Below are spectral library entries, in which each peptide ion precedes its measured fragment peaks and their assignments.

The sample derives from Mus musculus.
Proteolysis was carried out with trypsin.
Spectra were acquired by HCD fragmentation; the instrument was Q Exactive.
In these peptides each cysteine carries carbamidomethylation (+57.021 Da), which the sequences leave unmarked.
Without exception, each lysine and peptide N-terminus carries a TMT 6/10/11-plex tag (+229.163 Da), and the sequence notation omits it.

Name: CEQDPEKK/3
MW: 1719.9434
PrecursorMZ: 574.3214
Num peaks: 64
116.071 20
142.086 38
144.102 34
146.081 20
156.123 25
157.133 18
158.118 328
158.135 28
159.133 23
160.097 22
170.118 29
172.133 20
173.150 35
175.119 25
175.156 29
176.160 37
184.133 37
186.076 42
186.153 27
188.128 201
188.160 52
200.128 26
202.144 40
230.139 24
230.170 451 whole tag
244.154 27
347.218 28
362.206 67 a1
367.271 128 y2^2
375.250 84
376.276 117 y1
390.201 97 b1
402.255 21
431.793 18 y3^2
467.935 19
468.270 22
479.817 74
480.319 999 y4^2
491.249 47 a2
494.317 30
519.244 91 b2
568.329 18
576.409 45
584.362 26 internal PEK
602.371 35
619.307 24 a3
647.302 74 b3
664.330 18
690.345 40
730.466 35
761.326 19
762.329 509 b4
773.905 24
781.916 36
782.416 85
783.421 94
784.488 20
785.481 18
787.490 22
801.505 92
802.504 215
804.510 173
959.631 40 y4
1406.695 21
Estimated confidence: secure

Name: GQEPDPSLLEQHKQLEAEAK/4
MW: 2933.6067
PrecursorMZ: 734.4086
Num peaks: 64
101.071 38 imm(Q)
110.072 188 imm(H)
116.071 47
157.097 67 internal PS-28
167.081 152 internal PS-18
176.160 42
185.092 98 internal PS
188.160 42
213.087 168 internal PD
230.170 777 whole tag
243.134 42 internal LE
280.165 81 y3-17^2
287.191 84 b1
298.176 73 internal PSL
303.189 35
312.194 51
313.243 67
367.710 53
376.275 267 y1
379.162 40
386.259 55
387.255 68 a2
415.250 226 b2
433.258 36
447.313 401 y2
461.726 65
486.323 50 internal KQ
495.324 56 internal HK
516.298 162 a3
518.269 55
544.293 606 b3
558.344 46 y3-18
576.355 158 y3
623.383 40 internal QHK
640.019 38 b13^3
645.872 58
647.392 331 y4
682.704 49 b14^3
684.387 49
687.921 226 y8^2
738.361 89 b5-18
752.428 34 internal EQHK
756.373 999 b5
756.449 175 y9^2
758.369 96
758.428 40 y5-18
776.435 207 y5
811.970 115 y10-17^2
820.479 60 y10^2
865.508 49
875.995 43 y11-18^2
876.495 61 y11-17^2
885.001 113 y11^2
889.519 123 y6
922.447 253 b7-18
940.457 204 b7
941.545 67 y12^2
942.046 100 y12^2 M+1
1000.554 62 y7-17
1017.579 68 y7
1025.545 44 a8
1053.541 119 b8
1090.628 38
1295.672 43 b10
Estimated confidence: secure

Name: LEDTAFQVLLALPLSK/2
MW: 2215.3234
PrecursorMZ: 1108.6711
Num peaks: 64
120.081 205 imm(F)
136.076 57
173.150 30
175.119 36
176.160 59
183.149 29 internal LP-28
185.129 21 internal LA
186.153 25
188.160 79
202.092 22
211.144 20 internal LP
213.160 23 internal VL
227.175 24 internal LL
230.159 27
230.171 839 whole tag
272.108 27
276.134 125 internal FQ
315.260 149 a1
343.255 210 b1
347.169 59 internal AFQ
357.197 133
376.276 304 y1
385.191 60
444.303 61 a2
453.743 86
463.308 459 y2
472.297 209 b2
515.339 20
516.316 20
517.775 30
567.306 95
569.311 21 b3-18
576.394 59 y3
587.325 654 b3
624.348 31
655.437 25 y4-18
673.386 27
673.445 999 y4
687.388 25
688.372 227 b4
716.388 22
731.413 73 a5
741.395 70 b5-18
759.409 354 b5
786.530 158 y5
857.566 148 y6
878.484 67 a6
894.994 74
906.480 172 b6
923.504 50
970.648 57 y7
1006.538 30 a7
1034.535 290 b7
1083.732 85 y8
1133.605 190 b8
1226.264 31
1246.690 126 b9
1251.887 24
1359.781 45 b10
1360.770 54
1430.792 22
1431.806 67
1492.235 22
1854.356 22
Estimated confidence: secure